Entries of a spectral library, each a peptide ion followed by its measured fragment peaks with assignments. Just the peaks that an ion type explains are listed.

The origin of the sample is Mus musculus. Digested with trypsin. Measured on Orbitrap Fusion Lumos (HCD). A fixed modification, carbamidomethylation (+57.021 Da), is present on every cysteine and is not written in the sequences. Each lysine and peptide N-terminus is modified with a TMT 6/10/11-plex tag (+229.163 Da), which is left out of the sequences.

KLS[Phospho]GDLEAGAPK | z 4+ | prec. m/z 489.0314
230.170 39 tag ion
237.168 53 y2++
350.759 4 b2++
376.276 62 y1+
385.271 14 b3-H3PO4++
413.781 5 b4-H3PO4++
471.294 68 b5-H3PO4++
473.328 100 y2+
515.294 4 y8++
520.283 33 b5++
527.837 19 b6-H3PO4++
576.825 16 b6++
592.358 59 b7-H3PO4++
627.876 19 b8-H3PO4++
641.346 31 b7++
656.387 35 b9-H3PO4++
705.375 7 b9++
Probability correct: 0.99